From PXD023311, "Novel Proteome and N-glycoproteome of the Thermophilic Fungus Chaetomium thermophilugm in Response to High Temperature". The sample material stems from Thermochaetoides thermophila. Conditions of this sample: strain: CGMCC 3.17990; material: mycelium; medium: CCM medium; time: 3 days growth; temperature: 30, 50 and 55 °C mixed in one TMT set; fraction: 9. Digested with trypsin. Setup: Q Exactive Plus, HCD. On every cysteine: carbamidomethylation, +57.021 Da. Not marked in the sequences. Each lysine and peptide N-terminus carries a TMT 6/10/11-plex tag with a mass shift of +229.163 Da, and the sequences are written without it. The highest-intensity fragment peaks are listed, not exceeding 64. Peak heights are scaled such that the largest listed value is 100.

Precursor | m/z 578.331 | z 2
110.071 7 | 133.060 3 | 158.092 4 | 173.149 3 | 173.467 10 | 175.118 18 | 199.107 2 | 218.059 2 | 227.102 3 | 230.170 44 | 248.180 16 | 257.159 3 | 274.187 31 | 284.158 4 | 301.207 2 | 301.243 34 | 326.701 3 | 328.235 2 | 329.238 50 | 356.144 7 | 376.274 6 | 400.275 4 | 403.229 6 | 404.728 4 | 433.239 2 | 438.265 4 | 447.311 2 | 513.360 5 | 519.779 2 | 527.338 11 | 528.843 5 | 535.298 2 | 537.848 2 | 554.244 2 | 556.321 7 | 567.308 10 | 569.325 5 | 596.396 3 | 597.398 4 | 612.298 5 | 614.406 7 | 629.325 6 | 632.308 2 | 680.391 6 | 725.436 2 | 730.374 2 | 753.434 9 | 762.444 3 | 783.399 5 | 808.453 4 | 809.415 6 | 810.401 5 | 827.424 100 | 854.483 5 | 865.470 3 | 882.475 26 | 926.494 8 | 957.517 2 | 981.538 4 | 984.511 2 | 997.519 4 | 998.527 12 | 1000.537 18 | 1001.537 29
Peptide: VPTPEEVR
Probability: 99%
Mods: only the fixed ones
Chemical formula: C48[13C]4H87N12[15N]O16
Theoretical neutral mass: 1154.6498 Da
Matched intensity: 64%
Bonds covered: 6 of 7
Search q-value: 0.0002
Protein match: Phosphatidate cytidylyltransferase, mitochondrial (CTHT_0036640, G0S7K5)
Taxon: Chaetomium thermophilum
Measured neutral mass: 1154.647 Da
Fragment assignments: 158.092 -> y1-NH3; 175.118 -> y1; 199.107 -> int(PT); 227.102 -> int(PE); 230.170 -> tag ion; 257.159 -> y2-NH3; 274.187 -> y2; 301.243 -> a1; 329.238 -> b1; 356.144 -> int(PEE); 403.229 -> y3; 527.338 -> b3; 554.244 -> int(PTPEE); 569.325 -> parent-H2O^2+; 612.298 -> y5-NH3; 629.325 -> y5; 725.436 -> a5; 730.374 -> y6; 753.434 -> b5; 809.415 -> y7-H2O; 810.401 -> y7-NH3; 827.424 -> y7; 854.483 -> a6; 882.475 -> b6; 981.538 -> b7